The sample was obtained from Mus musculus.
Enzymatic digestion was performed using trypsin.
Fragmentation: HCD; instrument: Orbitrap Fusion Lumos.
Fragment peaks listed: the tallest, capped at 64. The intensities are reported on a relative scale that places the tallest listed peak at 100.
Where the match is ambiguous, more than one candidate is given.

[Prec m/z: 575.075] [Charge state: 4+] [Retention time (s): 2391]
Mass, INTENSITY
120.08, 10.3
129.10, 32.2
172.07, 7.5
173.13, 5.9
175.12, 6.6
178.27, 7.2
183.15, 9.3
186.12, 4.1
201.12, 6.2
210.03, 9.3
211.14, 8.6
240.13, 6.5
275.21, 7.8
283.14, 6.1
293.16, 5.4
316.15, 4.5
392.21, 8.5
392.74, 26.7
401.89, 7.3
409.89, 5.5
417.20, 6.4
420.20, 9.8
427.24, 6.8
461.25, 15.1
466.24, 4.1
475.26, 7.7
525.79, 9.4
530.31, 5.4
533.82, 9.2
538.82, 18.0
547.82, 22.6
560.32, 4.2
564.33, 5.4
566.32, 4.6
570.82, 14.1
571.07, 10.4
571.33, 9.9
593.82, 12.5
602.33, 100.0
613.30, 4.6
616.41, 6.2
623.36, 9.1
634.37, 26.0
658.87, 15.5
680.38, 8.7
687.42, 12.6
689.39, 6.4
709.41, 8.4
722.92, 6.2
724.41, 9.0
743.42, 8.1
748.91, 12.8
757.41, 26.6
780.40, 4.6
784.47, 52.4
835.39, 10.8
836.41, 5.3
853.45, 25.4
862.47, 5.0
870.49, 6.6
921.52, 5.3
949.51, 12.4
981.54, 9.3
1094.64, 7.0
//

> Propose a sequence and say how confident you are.
(carb)-QVRPVTEKLPANHPLLTGQR (0.90)

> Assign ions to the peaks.
175.12 -> y1 | 461.25 -> y4 | 687.42 -> y6 | 784.47 -> y7 | 392.74 -> y7²⁺ | 921.52 -> y8 | 602.33 -> y11²⁺ | 401.89 -> y11³⁺ | 658.87 -> y12²⁺ | 722.92 -> y13²⁺ | 709.41 -> y19³⁺ | 172.07 -> b1 | 427.24 -> b3 | 623.36 -> b5 | 724.41 -> b6 | 853.45 -> b7 | 981.54 -> b8 | 1094.64 -> b9 | 547.82 -> b9²⁺ | 757.41 -> b13²⁺ | 862.47 -> b15²⁺ | 593.82 -> y11-NH3²⁺ | 836.41 -> b7-NH3 | 538.82 -> b9-H2O²⁺ | 680.38 -> b12-NH3²⁺ | 748.91 -> b13-NH3²⁺ | 570.82 -> precursor-NH3⁴⁺ | 173.13 -> internal-VT-CO | 183.15 -> internal-LP-CO | 201.12 -> internal-VT | 211.14 -> internal-LP | 283.14 -> internal-PAN | 420.20 -> internal-PANH | 571.07 -> precursor-NH3⁴⁺ isotope

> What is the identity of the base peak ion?
For m/z 602.33, the assignment is y11²⁺: the last 11 residues (PANHPLLTGQR), charge 2+.

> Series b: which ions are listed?
b1, b3, b5, b6, b7, b8, b9, b13 and b15.